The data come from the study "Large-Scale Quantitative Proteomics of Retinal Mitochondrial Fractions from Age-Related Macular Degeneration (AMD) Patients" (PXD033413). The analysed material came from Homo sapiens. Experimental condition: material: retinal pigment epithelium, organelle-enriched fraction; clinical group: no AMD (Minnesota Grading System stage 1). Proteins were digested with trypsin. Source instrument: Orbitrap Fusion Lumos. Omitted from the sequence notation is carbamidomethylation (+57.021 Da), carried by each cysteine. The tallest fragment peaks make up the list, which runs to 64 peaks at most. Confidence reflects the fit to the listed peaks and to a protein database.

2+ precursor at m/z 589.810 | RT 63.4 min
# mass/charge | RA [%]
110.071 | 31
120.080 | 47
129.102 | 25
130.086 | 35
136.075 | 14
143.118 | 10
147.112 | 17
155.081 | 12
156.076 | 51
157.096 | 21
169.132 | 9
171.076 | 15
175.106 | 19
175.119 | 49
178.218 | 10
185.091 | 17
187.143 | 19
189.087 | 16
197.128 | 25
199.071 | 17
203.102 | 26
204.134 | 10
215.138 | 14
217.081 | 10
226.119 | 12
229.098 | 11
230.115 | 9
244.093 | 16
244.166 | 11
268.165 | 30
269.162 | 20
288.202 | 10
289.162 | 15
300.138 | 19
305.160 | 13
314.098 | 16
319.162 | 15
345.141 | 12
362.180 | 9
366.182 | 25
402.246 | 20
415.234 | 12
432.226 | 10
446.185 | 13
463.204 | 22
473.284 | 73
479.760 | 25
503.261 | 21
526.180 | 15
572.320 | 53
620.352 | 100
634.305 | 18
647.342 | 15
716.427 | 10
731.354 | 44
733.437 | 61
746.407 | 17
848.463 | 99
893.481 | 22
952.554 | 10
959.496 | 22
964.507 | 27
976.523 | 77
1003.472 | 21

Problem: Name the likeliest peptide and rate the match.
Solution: TTQDLFAINR - high, 99%

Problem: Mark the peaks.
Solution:
ion	m/z
imm. F	120.080
a2	175.106
y1	175.119
b2-H2O	185.091
b2	203.102
internal-TQ	230.115
internal-QD	244.093
y2	289.162
internal-TQD	345.141
y3	402.246
b4	446.185
y4	473.284
y8-H2O^2+	479.760
y5	620.352
y6	733.437
y7	848.463
y8-NH3	959.496
y8	976.523